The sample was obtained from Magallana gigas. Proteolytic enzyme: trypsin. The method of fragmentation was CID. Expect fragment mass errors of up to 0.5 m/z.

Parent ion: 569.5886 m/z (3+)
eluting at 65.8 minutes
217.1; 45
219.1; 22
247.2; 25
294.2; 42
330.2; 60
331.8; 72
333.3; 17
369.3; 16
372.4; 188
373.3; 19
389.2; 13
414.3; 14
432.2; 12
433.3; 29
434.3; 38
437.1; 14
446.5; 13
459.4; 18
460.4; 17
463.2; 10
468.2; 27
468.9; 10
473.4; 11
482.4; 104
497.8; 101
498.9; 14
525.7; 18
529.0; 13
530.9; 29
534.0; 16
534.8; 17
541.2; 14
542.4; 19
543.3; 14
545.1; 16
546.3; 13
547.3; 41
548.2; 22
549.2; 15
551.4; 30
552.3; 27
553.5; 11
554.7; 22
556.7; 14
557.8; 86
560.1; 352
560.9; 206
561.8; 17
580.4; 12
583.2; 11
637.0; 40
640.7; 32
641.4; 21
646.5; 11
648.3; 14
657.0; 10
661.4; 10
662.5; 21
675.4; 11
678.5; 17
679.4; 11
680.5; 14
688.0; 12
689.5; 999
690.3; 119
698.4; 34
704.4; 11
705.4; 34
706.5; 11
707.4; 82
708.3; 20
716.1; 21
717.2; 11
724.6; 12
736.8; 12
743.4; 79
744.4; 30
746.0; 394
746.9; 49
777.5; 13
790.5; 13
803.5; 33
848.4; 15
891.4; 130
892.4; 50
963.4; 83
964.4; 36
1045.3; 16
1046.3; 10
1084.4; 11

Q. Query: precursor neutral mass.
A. 1705.744 Da, where the mass equals 3 times (m/z − 1.00728).

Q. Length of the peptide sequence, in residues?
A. The peptide is 15 residues long.

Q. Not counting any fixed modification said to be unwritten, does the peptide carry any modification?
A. No, nothing to report.

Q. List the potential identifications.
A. TDLPDDGTDDPRDFK 99%

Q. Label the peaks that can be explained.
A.
m/z 689.5: y12^2
m/z 746.0: y13^2
m/z 707.4: b13^2
m/z 330.2: b3
m/z 217.1: b2
m/z 294.2: y2
m/z 547.3: y4-H2O
m/z 698.4: b13-H2O^2
m/z 803.5: y14^2
m/z 662.5: y5

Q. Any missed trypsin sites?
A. The enzyme failed to cut after R12, giving a count of 1.

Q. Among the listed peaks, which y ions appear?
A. y2, y5, y12, y13 and y14.

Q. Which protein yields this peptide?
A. Kynurenine--oxoglutarate transaminase 3 (CGI_10005770, K1PWD7), residues 404 to 418 (other genes whose proteins hold it: 6).

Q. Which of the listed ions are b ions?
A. b2, b3 and b13.